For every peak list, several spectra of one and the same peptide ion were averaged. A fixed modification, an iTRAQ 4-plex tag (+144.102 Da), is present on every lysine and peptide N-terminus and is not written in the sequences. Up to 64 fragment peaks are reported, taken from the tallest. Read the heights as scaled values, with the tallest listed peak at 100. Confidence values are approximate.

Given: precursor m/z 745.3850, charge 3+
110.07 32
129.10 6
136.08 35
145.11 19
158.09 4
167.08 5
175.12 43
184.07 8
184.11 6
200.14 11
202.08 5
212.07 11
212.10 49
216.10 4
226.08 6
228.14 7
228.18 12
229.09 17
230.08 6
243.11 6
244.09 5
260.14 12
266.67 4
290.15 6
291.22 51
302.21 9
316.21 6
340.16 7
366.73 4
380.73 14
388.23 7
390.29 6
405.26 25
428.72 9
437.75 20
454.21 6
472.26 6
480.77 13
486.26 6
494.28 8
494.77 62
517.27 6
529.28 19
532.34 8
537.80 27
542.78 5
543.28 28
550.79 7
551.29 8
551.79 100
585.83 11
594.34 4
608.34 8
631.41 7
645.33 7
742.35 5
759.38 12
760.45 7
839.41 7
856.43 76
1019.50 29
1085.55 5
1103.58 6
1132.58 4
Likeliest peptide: DKVENNNIYPNQNIDR
Match probability: 99%
PTMs: only the fixed ones
Molecular formula: C89[13C]6H152N28[15N]2O32
Theoretical neutral mass: 2233.1331 Da
Explained intensity: 69%
Marked peaks:
110.07 32 ?
129.10 6 ?
136.08 35 imm. Y
145.11 19 tag ion
158.09 4 y1-NH3+
167.08 5 ?
175.12 43 y1+
184.07 8 ?
184.11 6 internal PN-CO
200.14 11 internal NI-CO
202.08 5 ?
212.07 11 ?
212.10 49 internal PN
216.10 4 internal EN-CO
226.08 6 internal EN-H2O
228.14 7 internal NI
228.18 12 ?
229.09 17 internal NN
230.08 6 ?
243.11 6 internal NQ
244.09 5 internal EN
260.14 12 b1+
266.67 4 b2++
290.15 6 y2+
291.22 51 ?
302.21 9 ?
316.21 6 b3++
340.16 7 internal PNQ
366.73 4 ?
380.73 14 b4++
388.23 7 ?
390.29 6 ?
405.26 25 ?
428.72 9 y7++
437.75 20 b5++
454.21 6 internal PNQN
472.26 6 ?
480.77 13 ?
486.26 6 b6-NH3++
494.28 8 ?
494.77 62 b6++
517.27 6 y4+
529.28 19 ?
532.34 8 b2+
537.80 27 ?
542.78 5 b7-H2O++
543.28 28 b7-NH3++
550.79 7 ?
551.29 8 ?
551.79 100 b7++
585.83 11 ?
594.34 4 ?
608.34 8 b8++
631.41 7 b3+
645.33 7 y5+
742.35 5 y6-NH3+
759.38 12 y6+
760.45 7 b4+
839.41 7 y7-NH3+
856.43 76 y7+
1019.50 29 y8+
1085.55 5 b7-NH3+
1103.58 6 ?
1132.58 4 y9+

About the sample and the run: The sample is from Plasmodium falciparum. Fragmentation type: HCD.